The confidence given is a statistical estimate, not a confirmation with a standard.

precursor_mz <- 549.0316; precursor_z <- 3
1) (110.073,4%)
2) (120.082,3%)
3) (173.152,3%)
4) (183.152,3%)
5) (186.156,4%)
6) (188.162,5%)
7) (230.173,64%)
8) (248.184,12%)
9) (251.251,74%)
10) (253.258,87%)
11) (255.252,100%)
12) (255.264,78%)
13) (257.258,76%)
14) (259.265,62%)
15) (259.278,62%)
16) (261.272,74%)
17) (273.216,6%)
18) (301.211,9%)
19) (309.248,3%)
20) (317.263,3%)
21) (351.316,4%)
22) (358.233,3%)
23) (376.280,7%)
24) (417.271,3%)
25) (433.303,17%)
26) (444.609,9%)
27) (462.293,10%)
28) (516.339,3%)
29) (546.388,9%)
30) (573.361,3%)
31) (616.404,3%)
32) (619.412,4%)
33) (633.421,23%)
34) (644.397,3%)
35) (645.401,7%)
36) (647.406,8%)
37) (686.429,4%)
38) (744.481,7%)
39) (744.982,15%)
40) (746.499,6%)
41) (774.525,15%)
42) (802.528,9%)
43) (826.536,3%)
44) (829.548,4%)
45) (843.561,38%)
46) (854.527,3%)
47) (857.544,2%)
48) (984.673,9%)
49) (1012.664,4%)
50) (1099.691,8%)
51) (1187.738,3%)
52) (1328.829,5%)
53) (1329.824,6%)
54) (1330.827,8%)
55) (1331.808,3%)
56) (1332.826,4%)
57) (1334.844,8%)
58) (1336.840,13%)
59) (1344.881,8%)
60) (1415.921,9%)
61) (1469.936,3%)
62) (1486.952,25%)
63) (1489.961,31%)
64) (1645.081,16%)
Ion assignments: 376.280 = y1 | 433.303 = y2 | 546.388 = y3 | 633.421 = y4 | 746.499 = y5 | 843.561 = y6 | 1344.881 = y9 | 301.211 = b1 | 358.233 = b2 | 802.528 = b4 | 1012.664 = b6 | 1099.691 = b7 | 826.536 = y6-NH3 | 273.216 = a1 | 417.271 = a3 | 984.673 = a6 | 1645.081 = prec | 230.173 = cleaved tag
Shortlist:
  [+229.1629]-AGSK[+229.1629]PISLGK[+229.1629]: fairly confident, 90%
PTMs: a TMT 6/10/11-plex tag on the N-terminus, a TMT 6/10/11-plex tag on K4 and a TMT 6/10/11-plex tag on K10
Elemental formula: C66[13C]12H136N15[15N]3O19
Precursor mass error: +11.3 ppm
Intensity explained: 22%
Cleavages seen: 8 of 9
Organism: Mytilus galloprovincialis
Residues the ladder does not order: S3-K4

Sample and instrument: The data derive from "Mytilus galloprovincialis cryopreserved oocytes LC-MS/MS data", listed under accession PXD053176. Taxon: Mytilus galloprovincialis. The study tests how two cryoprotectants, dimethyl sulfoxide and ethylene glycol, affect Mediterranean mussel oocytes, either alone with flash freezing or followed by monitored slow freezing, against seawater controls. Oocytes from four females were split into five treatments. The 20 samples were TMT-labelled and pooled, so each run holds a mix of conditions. Recorded for this sample: material: oocytes; multiplexed conditions: seawater control, DMSO 1.5 M, ethylene glycol 1.5 M, each cryoprotectant with flash freezing or monitored slow freezing; fraction: 8. The protease used was trypsin. Mass spectrometer: LTQ Orbitrap Elite.